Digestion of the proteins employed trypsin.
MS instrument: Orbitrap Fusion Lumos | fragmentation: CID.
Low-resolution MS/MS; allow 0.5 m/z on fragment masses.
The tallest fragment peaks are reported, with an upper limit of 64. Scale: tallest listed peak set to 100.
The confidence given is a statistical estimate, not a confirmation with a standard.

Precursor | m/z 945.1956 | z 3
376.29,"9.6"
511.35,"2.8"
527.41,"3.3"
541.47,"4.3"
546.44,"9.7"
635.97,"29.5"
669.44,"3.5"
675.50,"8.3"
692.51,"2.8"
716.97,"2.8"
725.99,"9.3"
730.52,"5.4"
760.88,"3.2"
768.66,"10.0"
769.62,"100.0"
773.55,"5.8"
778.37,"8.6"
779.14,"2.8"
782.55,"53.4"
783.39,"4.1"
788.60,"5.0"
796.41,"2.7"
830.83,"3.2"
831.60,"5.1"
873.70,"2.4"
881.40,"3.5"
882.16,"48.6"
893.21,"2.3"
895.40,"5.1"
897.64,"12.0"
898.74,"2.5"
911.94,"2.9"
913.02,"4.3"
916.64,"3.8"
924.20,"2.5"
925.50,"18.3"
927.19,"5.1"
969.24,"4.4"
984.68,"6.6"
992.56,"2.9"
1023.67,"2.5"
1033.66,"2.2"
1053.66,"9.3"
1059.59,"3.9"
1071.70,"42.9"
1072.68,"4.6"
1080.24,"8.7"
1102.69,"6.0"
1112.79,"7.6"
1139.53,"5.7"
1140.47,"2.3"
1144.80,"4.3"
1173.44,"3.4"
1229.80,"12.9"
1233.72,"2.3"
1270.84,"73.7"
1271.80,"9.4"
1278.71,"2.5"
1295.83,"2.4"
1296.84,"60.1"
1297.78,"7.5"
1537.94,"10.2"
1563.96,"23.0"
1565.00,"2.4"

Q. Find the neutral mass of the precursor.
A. 2832.565 Da; that is (m/z − 1.00728) times 3.

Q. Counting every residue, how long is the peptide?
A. 23 residues.

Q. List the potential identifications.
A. [+229.1629]-TPIQVESSPQPGLPAGEQLEGLK[+229.1629]
P(correct): 99%

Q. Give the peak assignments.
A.
769.62 → y13++
1270.84 → y10
1296.84 → b10
782.55 → b13++
882.16 → y15++
1071.70 → b8
635.97 → y10++
1563.96 → b13
925.50 → y16++
1229.80 → b22++
897.64 → b6
1537.94 → y13
768.66 → b5
546.44 → y3
376.29 → y1
1271.80 → y10 isotope
725.99 → b12++
1053.66 → b8-H2O
1080.24 → b19++
675.50 → y4
1297.78 → b10 isotope
984.68 → b7
1102.69 → y8
773.55 → b13-H2O++
788.60 → y5
1072.68 → b8 isotope
969.24 → y17++
541.47 → b3
1144.80 → b20++
916.64 → y6
669.44 → b4
1173.44 → b21++
716.97 → b12-H2O++
692.51 → y11++
1278.71 → b10-H2O
1023.67 → b18++
1565.00 → b13 isotope
1033.66 → y18++